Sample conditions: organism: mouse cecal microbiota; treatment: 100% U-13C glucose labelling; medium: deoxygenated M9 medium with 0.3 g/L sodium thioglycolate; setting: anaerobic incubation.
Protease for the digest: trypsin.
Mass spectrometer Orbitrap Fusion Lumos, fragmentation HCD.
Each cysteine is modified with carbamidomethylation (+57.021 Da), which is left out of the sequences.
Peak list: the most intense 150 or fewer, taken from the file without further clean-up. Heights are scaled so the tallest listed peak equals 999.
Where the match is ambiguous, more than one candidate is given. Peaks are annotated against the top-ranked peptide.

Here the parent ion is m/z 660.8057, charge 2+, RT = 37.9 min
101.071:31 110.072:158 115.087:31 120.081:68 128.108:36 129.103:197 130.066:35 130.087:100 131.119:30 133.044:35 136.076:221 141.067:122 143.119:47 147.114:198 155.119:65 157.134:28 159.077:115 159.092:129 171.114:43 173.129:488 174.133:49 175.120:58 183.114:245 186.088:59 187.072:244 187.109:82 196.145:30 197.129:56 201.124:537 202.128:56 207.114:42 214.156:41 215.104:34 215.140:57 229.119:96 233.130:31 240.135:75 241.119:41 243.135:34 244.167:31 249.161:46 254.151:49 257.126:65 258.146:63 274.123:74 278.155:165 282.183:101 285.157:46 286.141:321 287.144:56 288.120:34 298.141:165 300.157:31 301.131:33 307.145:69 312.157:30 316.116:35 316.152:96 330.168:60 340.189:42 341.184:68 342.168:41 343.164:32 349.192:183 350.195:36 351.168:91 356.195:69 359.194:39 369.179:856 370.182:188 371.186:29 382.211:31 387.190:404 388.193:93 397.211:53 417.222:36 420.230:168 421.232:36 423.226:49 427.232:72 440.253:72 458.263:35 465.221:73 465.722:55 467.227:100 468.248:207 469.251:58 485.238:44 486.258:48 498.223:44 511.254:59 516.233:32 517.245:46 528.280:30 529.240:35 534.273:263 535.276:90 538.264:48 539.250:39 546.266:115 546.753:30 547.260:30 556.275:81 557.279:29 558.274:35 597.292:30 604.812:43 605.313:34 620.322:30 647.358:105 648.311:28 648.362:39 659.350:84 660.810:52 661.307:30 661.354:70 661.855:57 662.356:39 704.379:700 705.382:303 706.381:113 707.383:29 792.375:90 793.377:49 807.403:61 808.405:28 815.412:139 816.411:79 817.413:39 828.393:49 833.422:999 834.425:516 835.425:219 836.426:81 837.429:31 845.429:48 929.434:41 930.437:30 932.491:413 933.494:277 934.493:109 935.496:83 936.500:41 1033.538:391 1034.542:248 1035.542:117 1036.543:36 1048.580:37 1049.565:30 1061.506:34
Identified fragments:
m/z 147.114: y1
m/z 307.145: y2
m/z 792.375: y6
m/z 929.434: y7
m/z 465.221: y7²⁺
m/z 546.753: y8²⁺
m/z 229.119: b2
m/z 529.240: b4
m/z 828.393: b7
m/z 129.103: y1-H2O
m/z 130.087: y1-NH3
m/z 201.124: a2
m/z 660.810: prec²⁺
m/z 110.072: H immonium
m/z 133.044: C(cam) immonium
m/z 136.076: Y immonium
m/z 159.092: W immonium
m/z 202.128: a2+i
m/z 465.722: y7²⁺+i
m/z 661.307: prec²⁺+i
m/z 793.377: y6+i
m/z 930.437: y7+i
Top candidate: DIYHGIEWCK
Estimated confidence: very likely
Molecular formula: C60H85N15O17S; Calculated mass: 1319.5969 Da; Intensity explained: 15%